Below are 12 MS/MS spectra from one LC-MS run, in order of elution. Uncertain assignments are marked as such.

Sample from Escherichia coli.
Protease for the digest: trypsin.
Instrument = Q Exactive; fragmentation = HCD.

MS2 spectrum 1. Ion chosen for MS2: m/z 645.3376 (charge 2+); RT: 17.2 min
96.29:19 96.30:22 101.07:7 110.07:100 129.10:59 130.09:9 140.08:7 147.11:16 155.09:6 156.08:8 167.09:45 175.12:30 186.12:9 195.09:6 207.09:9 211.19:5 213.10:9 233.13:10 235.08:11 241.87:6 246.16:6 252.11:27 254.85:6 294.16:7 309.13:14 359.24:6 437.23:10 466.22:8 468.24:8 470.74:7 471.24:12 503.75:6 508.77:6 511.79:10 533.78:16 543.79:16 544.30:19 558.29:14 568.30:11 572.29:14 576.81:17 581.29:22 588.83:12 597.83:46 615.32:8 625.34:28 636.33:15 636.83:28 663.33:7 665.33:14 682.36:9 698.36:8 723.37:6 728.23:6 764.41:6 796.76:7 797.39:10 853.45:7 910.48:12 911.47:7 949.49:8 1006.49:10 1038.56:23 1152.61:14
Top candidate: HNK(cam)LDHEIAR
Probability: 0.50
Runners-up: HNKLD(cam)HEIAR (0.20); other (0.30)
Localization is not certain.
Observed mass: 1288.661 Da
Identified fragments for the leading candidate: {"175.12": "y1 +R", "246.16": "y2 +A", "359.24": "y3 +I", "625.34": "y5 +HE", "853.45": "y7 +LD", "1038.56": "y8 +K(cam)", "1152.61": "y9 +N", "576.81": "y9^2+", "252.11": "b2 +HN", "437.23": "b3 +K(cam)", "665.33": "b5 +LD", "466.22": "b7^2+ +HE", "558.29": "b9^2+ +IA", "568.30": "y9-NH3^2+", "235.08": "b2-NH3", "636.33": "prec-H2O^2+", "636.83": "prec-NH3^2+", "110.07": "imm(H)"}

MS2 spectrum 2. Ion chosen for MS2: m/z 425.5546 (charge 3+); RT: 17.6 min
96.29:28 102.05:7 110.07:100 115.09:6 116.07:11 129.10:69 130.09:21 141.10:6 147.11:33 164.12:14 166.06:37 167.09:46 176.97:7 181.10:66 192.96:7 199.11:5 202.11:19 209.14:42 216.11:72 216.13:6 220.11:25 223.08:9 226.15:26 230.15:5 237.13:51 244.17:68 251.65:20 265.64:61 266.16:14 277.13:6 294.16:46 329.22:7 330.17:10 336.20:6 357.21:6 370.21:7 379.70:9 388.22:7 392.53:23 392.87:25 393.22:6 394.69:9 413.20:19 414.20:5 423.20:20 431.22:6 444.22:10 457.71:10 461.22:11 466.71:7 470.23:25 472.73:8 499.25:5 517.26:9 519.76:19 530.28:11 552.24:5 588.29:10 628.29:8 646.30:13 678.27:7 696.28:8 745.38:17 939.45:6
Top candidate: VHVH(cam)VEEGSPK
Probability: 0.90
Chemical formula: C55H87N17O18 | Matched intensity: 62% | Observed mass: 1273.642 Da
Identified fragments: {"147.11": "y1 +K", "244.17": "y2 +P", "388.22": "y4 +GS", "517.26": "y5 +E", "646.30": "y6 +E", "745.38": "y7 +V", "939.45": "y8 +H(cam)", "470.23": "y8^2+", "519.76": "y9^2+ +V", "588.29": "y10^2+ +H", "392.53": "y10^3+", "237.13": "b2 +VH", "336.20": "b3 +V", "530.28": "b4 +H(cam)", "265.64": "b4^2+", "379.70": "b6^2+ +VE", "444.22": "b7^2+ +E", "472.73": "b8^2+ +G", "129.10": "y1-H2O", "130.09": "y1-NH3", "226.15": "y2-H2O", "370.21": "y4-H2O", "499.25": "y5-H2O", "628.29": "y6-H2O", "461.22": "y8-H2O^2+", "209.14": "a2", "266.16": "internal-VH(cam)-CO", "294.16": "internal-VH(cam)", "393.22": "internal-VH(cam)V", "423.20": "internal-H(cam)VE", "431.22": "internal-HVH(cam)", "552.24": "internal-H(cam)VEE", "102.05": "imm(E)", "110.07": "imm(H)", "392.87": "y10^3+ isotope"}

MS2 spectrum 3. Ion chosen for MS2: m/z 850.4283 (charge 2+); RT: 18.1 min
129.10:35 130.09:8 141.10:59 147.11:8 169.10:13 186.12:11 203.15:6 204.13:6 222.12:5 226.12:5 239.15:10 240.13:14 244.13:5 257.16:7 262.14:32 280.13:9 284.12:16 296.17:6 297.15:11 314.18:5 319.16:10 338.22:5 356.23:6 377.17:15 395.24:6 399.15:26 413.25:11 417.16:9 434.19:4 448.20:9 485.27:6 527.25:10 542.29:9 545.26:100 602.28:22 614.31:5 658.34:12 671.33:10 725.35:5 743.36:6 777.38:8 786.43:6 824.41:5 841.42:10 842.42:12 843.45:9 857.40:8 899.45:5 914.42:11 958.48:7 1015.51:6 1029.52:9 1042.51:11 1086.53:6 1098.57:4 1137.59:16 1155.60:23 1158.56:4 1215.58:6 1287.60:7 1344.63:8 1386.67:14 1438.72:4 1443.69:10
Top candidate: (cam)-KQVEEAGDKLPADDK
Probability: 0.65
Runners-up: K(cam)QVEEAGDKLPADDK (0.10); other (0.25)
Localization is not certain.
Observed mass: 1698.842 Da
Identified fragments for the leading candidate: {"147.11": "y1 +K", "262.14": "y2 +D", "377.17": "y3 +D", "448.20": "y4 +A", "545.26": "y5 +P", "658.34": "y6 +L", "786.43": "y7 +K", "958.48": "y9 +GD", "1029.52": "y10 +A", "1158.56": "y11 +E", "1287.60": "y12 +E", "1386.67": "y13 +V", "186.12": "b1 +(cam)-K", "314.18": "b2 +Q", "413.25": "b3 +V", "542.29": "b4 +E", "671.33": "b5 +E", "914.42": "b8 +AGD", "1042.51": "b9 +K", "1155.60": "b10 +L", "1438.72": "b13 +PAD", "777.38": "b14^2+ +D", "129.10": "y1-H2O", "130.09": "y1-NH3", "244.13": "y2-H2O", "527.25": "y5-H2O", "296.17": "b2-H2O", "297.15": "b2-NH3", "395.24": "b3-H2O", "725.35": "b6-NH3", "1137.59": "b10-H2O", "841.42": "prec-H2O^2+", "141.10": "internal-PA-CO", "169.10": "internal-PA", "284.12": "internal-PAD", "399.15": "internal-PADD"}

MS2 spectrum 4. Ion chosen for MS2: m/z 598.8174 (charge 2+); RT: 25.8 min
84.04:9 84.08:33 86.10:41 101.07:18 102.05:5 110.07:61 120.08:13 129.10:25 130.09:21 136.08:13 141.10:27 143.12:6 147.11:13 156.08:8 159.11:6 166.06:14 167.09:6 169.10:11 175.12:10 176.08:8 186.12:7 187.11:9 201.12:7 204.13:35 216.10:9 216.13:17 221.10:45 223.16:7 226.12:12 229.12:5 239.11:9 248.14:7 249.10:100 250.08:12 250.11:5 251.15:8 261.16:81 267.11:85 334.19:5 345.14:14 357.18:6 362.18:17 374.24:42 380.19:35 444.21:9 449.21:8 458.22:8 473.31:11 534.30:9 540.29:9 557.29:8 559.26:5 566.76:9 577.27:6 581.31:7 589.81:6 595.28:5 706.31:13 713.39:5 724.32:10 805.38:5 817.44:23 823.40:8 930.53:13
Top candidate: no peptide assigned
Observed mass: 1195.620 Da

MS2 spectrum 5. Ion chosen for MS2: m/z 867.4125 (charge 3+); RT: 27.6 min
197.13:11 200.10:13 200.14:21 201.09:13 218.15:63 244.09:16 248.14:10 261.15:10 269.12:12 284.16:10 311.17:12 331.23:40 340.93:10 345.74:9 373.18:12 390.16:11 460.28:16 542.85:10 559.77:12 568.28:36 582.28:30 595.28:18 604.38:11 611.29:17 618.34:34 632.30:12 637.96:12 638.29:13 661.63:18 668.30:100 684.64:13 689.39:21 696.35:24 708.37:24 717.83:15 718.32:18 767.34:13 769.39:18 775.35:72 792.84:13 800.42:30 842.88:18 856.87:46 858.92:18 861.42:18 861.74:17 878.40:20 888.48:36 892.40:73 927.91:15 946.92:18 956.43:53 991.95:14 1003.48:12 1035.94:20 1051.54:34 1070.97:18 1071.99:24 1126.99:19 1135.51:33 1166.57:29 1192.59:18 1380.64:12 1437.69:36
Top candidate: KAEEHISSSH(cam)GDVDYAQASAELAK
Probability: 0.70
Runners-up: other (0.30)
Observed mass: 2599.216 Da
Identified fragments: {"218.15": "y2 +AK", "331.23": "y3 +L", "460.28": "y4 +E", "618.34": "y6 +SA", "689.39": "y7 +A", "888.48": "y9 +AQ", "1051.54": "y10 +Y", "1166.57": "y11 +D", "1380.64": "y13 +DV", "1437.69": "y14 +G", "946.92": "y18^2+", "1003.48": "y19^2+ +I", "1071.99": "y20^2+ +H", "200.14": "b2 +KA", "595.28": "b5 +EEH", "708.37": "b6 +I", "582.28": "b10^2+", "668.30": "b12^2+ +GD", "717.83": "b13^2+ +V", "775.35": "b14^2+ +D", "856.87": "b15^2+ +Y", "892.40": "b16^2+ +A", "956.43": "b17^2+ +Q", "991.95": "b18^2+ +A", "1070.97": "b20^2+ +SA", "1135.51": "b21^2+ +E", "800.42": "y8-NH3", "311.17": "b3-H2O", "1126.99": "b21-NH3^2+", "861.42": "prec-H2O^3+", "861.74": "prec-NH3^3+", "200.10": "internal-AQ", "201.09": "internal-AE"}

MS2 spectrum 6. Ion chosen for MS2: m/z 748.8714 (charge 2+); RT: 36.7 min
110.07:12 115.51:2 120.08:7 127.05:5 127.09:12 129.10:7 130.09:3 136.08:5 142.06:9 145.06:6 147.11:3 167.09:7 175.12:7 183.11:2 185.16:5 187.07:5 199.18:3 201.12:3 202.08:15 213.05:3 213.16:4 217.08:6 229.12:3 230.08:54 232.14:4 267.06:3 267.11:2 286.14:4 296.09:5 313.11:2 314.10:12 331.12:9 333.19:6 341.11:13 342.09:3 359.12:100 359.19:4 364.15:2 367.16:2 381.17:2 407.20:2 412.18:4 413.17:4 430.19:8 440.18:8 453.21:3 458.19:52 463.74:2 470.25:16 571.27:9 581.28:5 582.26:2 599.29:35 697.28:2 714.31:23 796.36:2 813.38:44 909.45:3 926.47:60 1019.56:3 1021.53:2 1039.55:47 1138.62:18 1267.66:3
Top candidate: (cam)-DGEVIIVDEHTGR
Probability: 0.65
Runners-up: other (0.35)
Observed mass: 1495.728 Da
Identified fragments: {"175.12": "y1 +R", "232.14": "y2 +G", "333.19": "y3 +T", "470.25": "y4 +H", "599.29": "y5 +E", "714.31": "y6 +D", "813.38": "y7 +V", "407.20": "y7^2+", "926.47": "y8 +I", "463.74": "y8^2+", "1039.55": "y9 +I", "1138.62": "y10 +V", "1267.66": "y11 +E", "230.08": "b2 +(cam)-DG", "359.12": "b3 +E", "458.19": "b4 +V", "571.27": "b5 +I", "581.28": "y5-H2O", "582.26": "y5-NH3", "697.28": "y6-NH3", "796.36": "y7-NH3", "909.45": "y8-NH3", "341.11": "b3-H2O", "440.18": "b4-H2O", "145.06": "a1", "202.08": "a2", "331.12": "a3", "430.19": "a4", "185.16": "internal-VI-CO", "187.07": "internal-GE", "201.12": "internal-EV-CO", "213.16": "internal-VI", "229.12": "internal-EV", "267.11": "internal-EH", "286.14": "internal-GEV", "110.07": "imm(H)"}

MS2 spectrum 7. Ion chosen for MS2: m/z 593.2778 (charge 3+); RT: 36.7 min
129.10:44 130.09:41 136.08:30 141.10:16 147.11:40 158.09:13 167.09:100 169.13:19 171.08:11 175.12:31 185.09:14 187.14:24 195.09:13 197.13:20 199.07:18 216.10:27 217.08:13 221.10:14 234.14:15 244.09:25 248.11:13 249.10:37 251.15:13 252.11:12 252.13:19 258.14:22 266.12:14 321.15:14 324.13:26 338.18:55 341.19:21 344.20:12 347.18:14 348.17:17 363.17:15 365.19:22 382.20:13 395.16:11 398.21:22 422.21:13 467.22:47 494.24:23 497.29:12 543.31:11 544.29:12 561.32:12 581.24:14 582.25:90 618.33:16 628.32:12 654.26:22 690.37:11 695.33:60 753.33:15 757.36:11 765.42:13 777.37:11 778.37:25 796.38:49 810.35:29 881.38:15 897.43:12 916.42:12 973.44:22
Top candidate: (cam)-GELHC(cam)VGATTLDEYR
Probability: 0.70
Runners-up: other (0.30)
Observed mass: 1776.812 Da
Identified fragments: {"175.12": "y1 +R", "338.18": "y2 +Y", "467.22": "y3 +E", "582.25": "y4 +D", "695.33": "y5 +L", "348.17": "y5^2+", "796.38": "y6 +T", "897.43": "y7 +T", "244.09": "b2 +(cam)-GE", "494.24": "b4 +LH", "654.26": "b5 +C(cam)", "753.33": "b6 +V", "810.35": "b7 +G", "881.38": "b8 +A", "158.09": "y1-NH3", "321.15": "y2-NH3", "778.37": "y6-H2O", "216.10": "a2", "251.15": "internal-LH", "136.08": "imm(Y)"}

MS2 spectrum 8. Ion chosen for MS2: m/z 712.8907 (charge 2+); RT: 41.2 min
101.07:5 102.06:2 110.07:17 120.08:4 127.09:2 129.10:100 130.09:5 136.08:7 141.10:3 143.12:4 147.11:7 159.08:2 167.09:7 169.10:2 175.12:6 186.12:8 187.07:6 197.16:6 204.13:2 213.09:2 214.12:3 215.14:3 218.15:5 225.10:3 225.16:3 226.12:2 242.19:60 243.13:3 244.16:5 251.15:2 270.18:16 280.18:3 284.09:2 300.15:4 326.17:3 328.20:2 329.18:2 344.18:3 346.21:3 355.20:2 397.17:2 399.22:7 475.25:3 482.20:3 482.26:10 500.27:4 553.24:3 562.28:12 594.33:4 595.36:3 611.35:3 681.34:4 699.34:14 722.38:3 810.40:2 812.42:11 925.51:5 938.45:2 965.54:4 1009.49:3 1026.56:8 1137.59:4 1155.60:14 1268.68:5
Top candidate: (cam)-VLETILHSEQAK
Probability: 0.85
Runners-up: other (0.15)
Chemical formula: C62H105N17O21 | Matched intensity: 74% | Observed mass: 1423.767 Da
Identified fragments: {"147.11": "y1 +K", "218.15": "y2 +A", "346.21": "y3 +Q", "475.25": "y4 +E", "562.28": "y5 +S", "699.34": "y6 +H", "812.42": "y7 +L", "925.51": "y8 +I", "1026.56": "y9 +T", "1155.60": "y10 +E", "1268.68": "y11 +L", "270.18": "b2 +(cam)-VL", "399.22": "b3 +E", "500.27": "b4 +T", "130.09": "y1-NH3", "328.20": "y3-H2O", "329.18": "y3-NH3", "1137.59": "y10-H2O", "482.26": "b4-H2O", "129.10": "a1", "242.19": "a2", "215.14": "internal-TI", "225.10": "internal-HS", "243.13": "internal-LE", "251.15": "internal-LH", "326.17": "internal-LET-H2O", "344.18": "internal-LET", "482.20": "internal-HSEQ", "101.07": "imm(Q)", "102.06": "imm(E)", "110.07": "imm(H)"}

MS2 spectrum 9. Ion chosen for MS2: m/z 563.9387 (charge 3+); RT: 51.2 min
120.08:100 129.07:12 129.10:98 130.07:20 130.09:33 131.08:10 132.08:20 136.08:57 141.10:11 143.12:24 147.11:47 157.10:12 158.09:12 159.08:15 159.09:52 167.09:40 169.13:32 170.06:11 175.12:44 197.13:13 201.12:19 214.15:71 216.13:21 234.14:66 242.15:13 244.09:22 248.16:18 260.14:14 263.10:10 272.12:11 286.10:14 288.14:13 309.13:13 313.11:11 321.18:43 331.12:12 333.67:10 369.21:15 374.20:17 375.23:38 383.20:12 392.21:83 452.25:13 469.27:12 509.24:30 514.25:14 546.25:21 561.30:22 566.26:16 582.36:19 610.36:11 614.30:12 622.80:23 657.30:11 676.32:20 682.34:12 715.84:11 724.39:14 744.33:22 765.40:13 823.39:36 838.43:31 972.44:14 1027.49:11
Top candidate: ASTWLNH(cam)FDADSLR
Probability: 0.90
Chemical formula: C74H108N22O24 | Matched intensity: 27% | Observed mass: 1688.794 Da
Identified fragments: {"175.12": "y1 +R", "375.23": "y3 +SL", "561.30": "y5 +AD", "676.32": "y6 +D", "823.39": "y7 +F", "509.24": "y8^2+ +H(cam)", "566.26": "y9^2+ +N", "622.80": "y10^2+ +L", "715.84": "y11^2+ +W", "159.08": "b2 +AS", "158.09": "y1-NH3", "131.08": "a2", "120.08": "imm(F)", "159.09": "imm(W)"}

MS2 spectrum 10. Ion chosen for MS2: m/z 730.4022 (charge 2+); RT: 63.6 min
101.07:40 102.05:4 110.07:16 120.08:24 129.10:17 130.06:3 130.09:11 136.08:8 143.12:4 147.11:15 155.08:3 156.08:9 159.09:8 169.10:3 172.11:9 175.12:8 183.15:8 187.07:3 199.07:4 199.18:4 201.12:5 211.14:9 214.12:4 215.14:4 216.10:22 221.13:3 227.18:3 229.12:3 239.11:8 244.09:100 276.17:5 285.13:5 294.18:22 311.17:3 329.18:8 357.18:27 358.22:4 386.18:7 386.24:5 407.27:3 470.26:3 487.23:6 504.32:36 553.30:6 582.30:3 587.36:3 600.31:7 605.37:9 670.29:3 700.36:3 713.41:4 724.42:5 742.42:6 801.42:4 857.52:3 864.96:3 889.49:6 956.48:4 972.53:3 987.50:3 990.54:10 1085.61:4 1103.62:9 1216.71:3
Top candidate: (cam)-ADILTFHTPLFK
Probability: 0.70
Runners-up: other (0.30)
Observed mass: 1458.790 Da
Identified fragments: {"147.11": "y1 +K", "294.18": "y2 +F", "407.27": "y3 +L", "504.32": "y4 +P", "605.37": "y5 +T", "742.42": "y6 +H", "889.49": "y7 +F", "990.54": "y8 +T", "1103.62": "y9 +L", "1216.71": "y10 +I", "244.09": "b2 +(cam)-AD", "357.18": "b3 +I", "470.26": "b4 +L", "956.48": "b8", "129.10": "y1-H2O", "130.09": "y1-NH3", "276.17": "y2-H2O", "587.36": "y5-H2O", "724.42": "y6-H2O", "972.53": "y8-H2O", "1085.61": "y9-H2O", "553.30": "b5-H2O", "700.36": "b6-H2O", "101.07": "a1", "216.10": "a2", "329.18": "a3", "183.15": "internal-PL-CO", "199.18": "internal-IL-CO", "201.12": "internal-DI-CO", "211.14": "internal-PL", "215.14": "internal-LT", "227.18": "internal-IL", "229.12": "internal-DI", "239.11": "internal-HT", "285.13": "internal-FH", "386.18": "internal-TFH", "487.23": "internal-TFHT", "110.07": "imm(H)", "120.08": "imm(F)"}

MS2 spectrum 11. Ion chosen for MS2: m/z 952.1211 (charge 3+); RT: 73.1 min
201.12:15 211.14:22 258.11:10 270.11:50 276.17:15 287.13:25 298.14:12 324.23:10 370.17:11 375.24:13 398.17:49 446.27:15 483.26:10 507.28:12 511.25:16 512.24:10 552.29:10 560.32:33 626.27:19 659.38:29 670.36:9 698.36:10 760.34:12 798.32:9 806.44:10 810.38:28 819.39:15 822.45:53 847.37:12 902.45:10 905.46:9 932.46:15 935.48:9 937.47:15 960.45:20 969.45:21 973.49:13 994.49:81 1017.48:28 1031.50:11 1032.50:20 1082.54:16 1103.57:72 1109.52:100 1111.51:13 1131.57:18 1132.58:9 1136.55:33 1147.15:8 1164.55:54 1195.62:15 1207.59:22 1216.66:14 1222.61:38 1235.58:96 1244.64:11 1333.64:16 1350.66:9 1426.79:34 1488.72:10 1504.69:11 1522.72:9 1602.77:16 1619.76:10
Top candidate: (cam)-FDGFVHSIGFAPGDQLDGDYVNAVTR
Probability: 0.35
Runners-up: FDGFVH(cam)SIGFAPGDQLDGDYVNAVTR (0.30); other (0.35)
Localization is not certain.
Observed mass: 2853.341 Da
Identified fragments for the leading candidate: {"276.17": "y2 +TR", "375.24": "y3 +V", "446.27": "y4 +A", "560.32": "y5 +N", "659.38": "y6 +V", "822.45": "y7 +Y", "937.47": "y8 +D", "994.49": "y9 +G", "1109.52": "y10 +D", "1222.61": "y11 +L", "1350.66": "y12 +Q", "1522.72": "y14 +GD", "1619.76": "y15 +P", "810.38": "y15^2+", "760.34": "b6", "847.37": "b7 +S", "960.45": "b8 +I", "1017.48": "b9 +G", "1164.55": "b10 +F", "1235.58": "b11 +A", "1504.69": "b14 +PGD", "1333.64": "y12-NH3", "932.46": "a8", "1136.55": "a10", "1207.59": "a11", "201.12": "internal-SI", "270.11": "internal-PGD", "398.17": "internal-PGDQ", "511.25": "internal-PGDQL", "626.27": "internal-PGDQLD"}

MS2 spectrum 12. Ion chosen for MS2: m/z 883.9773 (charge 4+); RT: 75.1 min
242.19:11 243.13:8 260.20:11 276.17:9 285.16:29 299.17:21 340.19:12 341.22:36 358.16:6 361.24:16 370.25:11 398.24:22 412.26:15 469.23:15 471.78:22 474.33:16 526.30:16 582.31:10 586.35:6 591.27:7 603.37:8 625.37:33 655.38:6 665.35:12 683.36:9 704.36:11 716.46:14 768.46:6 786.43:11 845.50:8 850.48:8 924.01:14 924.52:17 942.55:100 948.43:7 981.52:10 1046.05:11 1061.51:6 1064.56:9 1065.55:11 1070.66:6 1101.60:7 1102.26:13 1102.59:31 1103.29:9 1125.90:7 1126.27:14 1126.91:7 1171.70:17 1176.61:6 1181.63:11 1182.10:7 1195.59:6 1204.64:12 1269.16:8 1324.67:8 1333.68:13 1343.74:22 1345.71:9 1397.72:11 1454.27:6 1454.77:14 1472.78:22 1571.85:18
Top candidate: none found
Observed mass: 3531.880 Da